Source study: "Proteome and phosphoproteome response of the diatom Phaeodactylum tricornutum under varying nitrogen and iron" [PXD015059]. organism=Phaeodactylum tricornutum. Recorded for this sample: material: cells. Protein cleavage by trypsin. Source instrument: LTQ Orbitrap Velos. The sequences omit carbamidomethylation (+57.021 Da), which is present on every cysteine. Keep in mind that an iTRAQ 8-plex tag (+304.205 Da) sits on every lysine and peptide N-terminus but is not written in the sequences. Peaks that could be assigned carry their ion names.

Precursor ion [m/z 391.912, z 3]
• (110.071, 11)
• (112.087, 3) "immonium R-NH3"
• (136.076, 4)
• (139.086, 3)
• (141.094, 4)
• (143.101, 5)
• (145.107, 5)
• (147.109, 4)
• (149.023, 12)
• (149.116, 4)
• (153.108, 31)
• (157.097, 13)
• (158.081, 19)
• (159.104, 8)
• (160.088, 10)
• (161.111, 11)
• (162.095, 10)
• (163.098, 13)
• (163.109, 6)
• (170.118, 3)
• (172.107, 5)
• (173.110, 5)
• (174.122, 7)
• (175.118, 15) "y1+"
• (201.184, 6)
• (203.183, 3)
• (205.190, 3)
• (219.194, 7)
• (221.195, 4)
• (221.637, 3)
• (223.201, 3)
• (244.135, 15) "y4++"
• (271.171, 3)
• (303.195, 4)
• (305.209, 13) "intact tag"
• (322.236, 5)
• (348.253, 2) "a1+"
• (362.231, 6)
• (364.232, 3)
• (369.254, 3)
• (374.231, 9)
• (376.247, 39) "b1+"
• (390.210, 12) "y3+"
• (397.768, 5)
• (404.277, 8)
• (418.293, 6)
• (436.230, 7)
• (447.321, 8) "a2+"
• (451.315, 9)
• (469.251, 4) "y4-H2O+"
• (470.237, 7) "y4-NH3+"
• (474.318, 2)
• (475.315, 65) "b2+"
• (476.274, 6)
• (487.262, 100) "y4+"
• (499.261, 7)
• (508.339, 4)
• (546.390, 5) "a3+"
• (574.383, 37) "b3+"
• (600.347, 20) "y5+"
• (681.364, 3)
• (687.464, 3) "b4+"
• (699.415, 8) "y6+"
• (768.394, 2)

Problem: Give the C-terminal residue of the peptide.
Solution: Arginine, i.e. R.

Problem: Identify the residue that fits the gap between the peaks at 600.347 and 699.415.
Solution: Between the peaks lies a gap of 99.068, matching valine (V), for which the residue mass is 99.068.

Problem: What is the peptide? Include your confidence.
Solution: AVVLPSQR
ID confidence: confident, 99%